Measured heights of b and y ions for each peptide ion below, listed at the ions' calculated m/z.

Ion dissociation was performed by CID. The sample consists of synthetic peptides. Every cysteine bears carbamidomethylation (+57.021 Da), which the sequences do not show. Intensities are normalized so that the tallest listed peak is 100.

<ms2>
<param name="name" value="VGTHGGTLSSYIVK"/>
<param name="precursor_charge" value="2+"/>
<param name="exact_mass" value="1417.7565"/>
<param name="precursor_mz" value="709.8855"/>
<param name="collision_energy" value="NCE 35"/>
<Mz>246.181 258.145 305.651 359.265 362.193 395.204 405.242 405.709 449.225 452.225 455.766 484.277 509.247 512.787 522.329 530.757 581.317 587.299 609.361 610.294 631.841 636.833 660.351 696.393 723.378 809.477 810.410 897.442 910.524 967.546 1024.567 1060.506 1161.626 1173.590 1262.674 1272.658 1319.695</Mz>
<i>7 1 1 5 1 10 1 1 1 8 1 1 3 6 7 5 100 5 8 7 23 1 14 15 6 13 7 5 9 32 84 20 5 32 1 20 1</i>
<annotation>"y2" "b3" "b7²⁺" "y3" "b8²⁺" "b4" "y7²⁺" "b9²⁺" "b10²⁺" "b5" "y8²⁺" "y9²⁺" "b6" "y10²⁺" "y4" "b11²⁺" "y11²⁺" "b12²⁺" "y5" "b7" "y12²⁺" "b13²⁺" "y13²⁺" "y6" "b8" "y7" "b9" "b10" "y8" "y9" "y10" "b11" "y11" "b12" "y12" "b13" "y13"</annotation>
</ms2>

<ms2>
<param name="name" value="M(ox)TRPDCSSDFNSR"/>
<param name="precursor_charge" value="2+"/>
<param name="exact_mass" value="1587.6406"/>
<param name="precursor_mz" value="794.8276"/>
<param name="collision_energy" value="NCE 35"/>
<Mz>249.090 262.151 363.164 376.194 389.155 405.191 486.696 502.244 523.262 533.700 544.209 592.735 607.234 617.271 638.289 664.256 670.786 707.772 725.321 777.302 812.353 864.334 951.366 972.384 1066.393 1087.411 1184.464 1213.461 1327.504 1414.536</Mz>
<i>1 2 1 1 1 5 1 1 100 3 1 4 2 58 4 3 3 3 4 33 3 1 2 97 64 1 29 3 3 4</i>
<annotation>"b2" "y2" "y6²⁺" "y3" "b6²⁺" "b3" "y8²⁺" "b4" "y4" "b9²⁺" "y9²⁺" "y10²⁺" "b10²⁺" "b5" "y5" "b11²⁺" "y11²⁺" "b12²⁺" "y6" "b6" "y7" "b7" "b8" "y8" "b9" "y9" "y10" "b10" "b11" "b12"</annotation>
</ms2>

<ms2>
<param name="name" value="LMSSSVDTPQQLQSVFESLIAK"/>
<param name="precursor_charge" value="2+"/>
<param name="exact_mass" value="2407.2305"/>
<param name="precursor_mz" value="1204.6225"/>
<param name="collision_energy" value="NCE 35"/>
<Mz>506.228 531.350 605.296 660.393 720.323 794.441 807.461 821.371 844.965 902.478 906.529 952.012 993.562 995.528 1046.482 1082.560 1121.620 1174.541 1234.704 1287.625 1362.763 1415.683 1502.716 1587.874 1601.784 1688.922 1748.852 1803.949 1877.895 1964.927</Mz>
<i>2 14 4 5 5 10 37 15 9 3 10 5 31 6 5 22 24 12 16 7 12 10 7 100 14 24 2 32 1 2</i>
<annotation>"b5" "y5" "b6" "y6" "b7" "y14²⁺" "y7" "b8" "y15²⁺" "y16²⁺" "y8" "y17²⁺" "y9" "y18²⁺" "b10" "y20²⁺" "y10" "b11" "y11" "b12" "y12" "b13" "b14" "y14" "b15" "y15" "b16" "y16" "b17" "b18"</annotation>
</ms2>

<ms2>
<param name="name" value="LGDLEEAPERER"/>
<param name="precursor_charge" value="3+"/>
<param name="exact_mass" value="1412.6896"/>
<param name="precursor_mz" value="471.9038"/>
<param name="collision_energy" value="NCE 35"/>
<Mz>171.113 175.119 230.635 286.140 295.156 304.162 343.683 379.201 399.224 443.723 460.263 508.244 528.266 555.775 564.786 589.305 620.296 622.299 650.810 657.309 686.358 728.346 757.395 825.399 886.438 954.441 1015.480</Mz>
<i>4 1 1 9 1 1 3 10 2 16 2 38 2 1 27 1 1 78 100 1 1 1 1 1 1 1 1</i>
<annotation>"b2" "y1" "y3²⁺" "b3" "y4²⁺" "y2" "y5²⁺" "y6²⁺" "b4" "y7²⁺" "y3" "y8²⁺" "b5" "b10²⁺" "y9²⁺" "y4" "b11²⁺" "y10²⁺" "y11²⁺" "b6" "y5" "b7" "y6" "b8" "y7" "b9" "y8"</annotation>
</ms2>

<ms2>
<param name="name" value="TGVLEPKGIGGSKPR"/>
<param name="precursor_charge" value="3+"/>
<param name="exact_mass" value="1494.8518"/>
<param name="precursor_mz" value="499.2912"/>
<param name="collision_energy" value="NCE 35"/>
<Mz>159.076 175.119 200.637 244.153 258.145 272.172 272.664 301.174 357.716 363.213 371.229 386.227 400.267 448.266 450.275 476.777 487.299 498.801 500.271 544.320 563.322 597.324 601.342 612.851 619.864 661.377 669.399 697.909 714.426 725.419 771.447 782.441 895.525 899.542 952.546 996.595 1009.568 1096.600 1125.637</Mz>
<i>4 1 1 1 14 4 4 6 1 1 3 2 1 1 5 1 3 1 1 3 19 1 12 1 100 1 16 9 1 1 9 1 1 1 1 1 1 1 1</i>
<annotation>"b2" "y1" "y3²⁺" "y4²⁺" "b3" "y2" "y5²⁺" "y6²⁺" "y7²⁺" "b7²⁺" "b4" "y8²⁺" "y3" "b9²⁺" "y9²⁺" "b10²⁺" "y4" "y10²⁺" "b5" "y5" "y11²⁺" "b6" "y6" "b13²⁺" "y12²⁺" "b14²⁺" "y13²⁺" "y14²⁺" "y7" "b7" "y8" "b8" "b9" "y9" "b10" "y10" "b11" "b12" "y11"</annotation>
</ms2>

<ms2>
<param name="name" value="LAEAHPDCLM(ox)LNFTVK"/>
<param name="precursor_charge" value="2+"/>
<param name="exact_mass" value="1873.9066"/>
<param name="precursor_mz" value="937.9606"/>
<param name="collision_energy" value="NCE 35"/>
<Mz>314.171 347.229 385.208 491.276 494.297 504.234 522.267 577.752 608.340 619.320 634.294 677.331 691.316 721.424 734.347 745.860 764.850 781.379 815.374 845.900 864.908 868.460 881.419 894.377 981.544 1007.461 1141.574 1154.497 1256.601 1267.581 1353.654 1381.624 1490.713 1528.692 1561.750 1629.740 1690.793 1728.808</Mz>
<i>1 2 2 1 24 2 50 1 5 2 1 5 5 5 9 21 5 11 8 6 4 3 5 4 2 6 10 7 4 7 100 5 3 5 1 3 1 2</i>
<annotation>"b3" "y3" "b4" "y8²⁺" "y4" "b9²⁺" "b5" "b10²⁺" "y5" "b6" "b11²⁺" "y11²⁺" "b12²⁺" "y6" "b7" "y12²⁺" "b13²⁺" "y13²⁺" "b14²⁺" "y14²⁺" "b15²⁺" "y7" "y15²⁺" "b8" "y8" "b9" "y9" "b10" "y10" "b11" "y11" "b12" "y12" "b13" "y13" "b14" "y14" "b15"</annotation>
</ms2>

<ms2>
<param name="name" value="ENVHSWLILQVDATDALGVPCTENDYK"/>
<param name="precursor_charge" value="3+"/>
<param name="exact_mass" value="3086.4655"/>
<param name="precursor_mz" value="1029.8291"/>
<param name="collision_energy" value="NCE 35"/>
<Mz>310.176 334.648 343.161 377.169 385.172 425.203 480.220 490.253 513.714 539.246 546.795 563.248 567.252 648.300 660.359 668.289 683.819 741.332 753.331 753.391 769.336 803.915 827.375 861.428 866.416 884.888 896.947 929.367 934.423 953.489 979.500 982.000 998.452 1031.534 1054.994 1080.060 1092.584 1125.488 1160.076 1168.078 1182.510 1210.599 1220.642 1275.121 1295.594 1304.634 1319.711 1332.142 1366.631 1422.697 1434.738 1471.187 1479.719 1481.658 1505.775 1582.705 1606.822 1653.742 1721.849 1768.769 1792.886 1867.838 1905.970 1962.992</Mz>
<i>4 1 2 1 1 2 2 1 11 14 1 3 3 3 3 9 5 2 7 7 18 6 3 10 7 2 39 15 2 75 15 72 16 1 2 3 13 31 4 2 100 7 9 5 17 1 13 1 4 3 8 4 2 3 3 2 5 1 6 2 2 1 1 1</i>
<annotation>"y2" "y5²⁺" "b3" "b6²⁺" "y6²⁺" "y3" "b4" "b8²⁺" "y8²⁺" "y4" "b9²⁺" "y9²⁺" "b5" "y11²⁺" "b11²⁺" "y5" "y12²⁺" "y13²⁺" "b6" "b13²⁺" "y6" "b14²⁺" "y15²⁺" "b15²⁺" "b7" "y16²⁺" "b16²⁺" "y7" "y17²⁺" "b17²⁺" "b8" "b18²⁺" "y18²⁺" "b19²⁺" "y19²⁺" "b20²⁺" "b9" "y9" "b21²⁺" "y21²⁺" "y10" "b22²⁺" "b10" "b23²⁺" "y11" "y23²⁺" "b11" "b24²⁺" "y12" "y25²⁺" "b12" "b26²⁺" "y26²⁺" "y13" "b13" "y14" "b14" "y15" "b15" "y16" "b16" "y17" "b17" "b18"</annotation>
</ms2>

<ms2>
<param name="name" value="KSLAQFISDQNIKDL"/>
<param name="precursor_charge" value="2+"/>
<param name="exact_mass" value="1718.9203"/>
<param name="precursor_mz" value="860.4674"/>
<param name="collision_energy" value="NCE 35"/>
<Mz>247.129 329.218 375.224 400.255 423.222 438.253 488.308 523.280 528.314 559.796 602.351 616.817 673.359 675.382 696.362 730.409 737.407 788.466 794.920 796.420 845.436 875.499 932.468 990.525 1045.552 1118.584 1192.621 1232.627 1320.679 1345.711 1391.717 1473.806 1504.801 1591.833</Mz>
<i>1 1 17 4 1 1 4 1 7 3 4 5 10 10 1 17 3 36 100 5 6 5 28 36 13 8 16 15 5 50 4 1 3 6</i>
<annotation>"y2" "b3" "y3" "b4" "y7²⁺" "b8²⁺" "y4" "y9²⁺" "b5" "b10²⁺" "y5" "b11²⁺" "b12²⁺" "b6" "y12²⁺" "y6" "b13²⁺" "b7" "b14²⁺" "y14²⁺" "y7" "b8" "y8" "b9" "y9" "b10" "y10" "b11" "y11" "b12" "y12" "b13" "y13" "y14"</annotation>
</ms2>

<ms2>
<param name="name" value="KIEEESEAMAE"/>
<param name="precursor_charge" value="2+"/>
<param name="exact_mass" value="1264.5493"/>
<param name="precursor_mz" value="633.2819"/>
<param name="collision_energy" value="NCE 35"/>
<Mz>219.098 242.186 350.138 358.677 371.229 421.175 423.198 458.717 500.271 524.237 559.755 716.346 766.292 845.389 895.335 916.426 1024.378 1047.466 1118.503 1137.462</Mz>
<i>26 2 9 1 6 10 1 4 6 19 100 6 4 16 7 29 2 93 51 1</i>
<annotation>"y2" "b2" "y3" "b6²⁺" "b3" "y4" "b7²⁺" "b8²⁺" "b4" "b9²⁺" "b10²⁺" "b6" "y7" "b7" "y8" "b8" "y9" "b9" "b10" "y10"</annotation>
</ms2>

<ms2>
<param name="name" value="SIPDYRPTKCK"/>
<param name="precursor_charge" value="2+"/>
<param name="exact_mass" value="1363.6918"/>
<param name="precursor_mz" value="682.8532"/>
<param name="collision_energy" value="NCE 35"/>
<Mz>201.123 298.176 307.143 317.173 395.224 413.203 415.214 435.238 476.755 529.785 534.269 536.286 576.266 582.795 609.800 633.339 639.337 732.367 789.440 829.420 930.468 952.503 1058.563 1067.530 1164.583 1218.594 1277.667</Mz>
<i>1 1 3 1 1 2 1 2 42 1 1 3 3 100 8 7 6 3 2 1 1 10 7 1 14 2 1</i>
<annotation>"b2" "b3" "y2" "y5²⁺" "y6²⁺" "b4" "b7²⁺" "y3" "y7²⁺" "b9²⁺" "y8²⁺" "y4" "b5" "y9²⁺" "b10²⁺" "y5" "y10²⁺" "b6" "y6" "b7" "b8" "y7" "b9" "y8" "y9" "b10" "y10"</annotation>
</ms2>